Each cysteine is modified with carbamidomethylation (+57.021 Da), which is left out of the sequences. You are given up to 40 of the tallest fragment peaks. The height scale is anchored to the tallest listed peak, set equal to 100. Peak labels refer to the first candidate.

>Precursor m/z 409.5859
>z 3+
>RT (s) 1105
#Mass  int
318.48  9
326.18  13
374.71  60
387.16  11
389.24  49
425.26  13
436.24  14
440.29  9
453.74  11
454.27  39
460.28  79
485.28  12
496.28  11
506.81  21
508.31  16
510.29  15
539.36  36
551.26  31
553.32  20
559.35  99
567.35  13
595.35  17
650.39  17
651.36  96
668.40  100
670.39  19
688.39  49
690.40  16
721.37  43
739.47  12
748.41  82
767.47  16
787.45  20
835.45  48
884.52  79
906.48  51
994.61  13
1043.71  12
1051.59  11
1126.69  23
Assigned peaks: {"389.24": "y3", "440.29": "b4", "454.27": "int KPVE", "460.28": "y4", "496.28": "int PVEVA", "506.81": "y9^2", "539.36": "b5", "559.35": "y5", "650.39": "b6-H2O", "651.36": "b6-NH3", "668.40": "b6", "670.39": "y6-H2O", "688.39": "y6", "739.47": "a7", "767.47": "b7", "787.45": "y7", "884.52": "y8", "994.61": "y9-H2O"}
Top candidate: TLKPVEVALEK [confident, 99%]
Modifications: none
Theoretical neutral mass: 1225.7282 Da
Explained intensity: 59%
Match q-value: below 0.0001
Order taken from the database: T1-L2, L9-K11

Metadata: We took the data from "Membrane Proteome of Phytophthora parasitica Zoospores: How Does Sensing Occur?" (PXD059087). Sample organism: Phytophthora nicotianae. Experimental condition: material: zoospore flagella membrane fraction; time: zoospore stage; medium: V8 liquid medium, then 2% water agar for 7 days, zoospores released in water; extract: membrane-enriched (Mem-PER), SDS-PAGE gel band in-gel tryptic digest. The peptides come from proteins digested with trypsin. For these measurements the instrument was timsTOF Pro.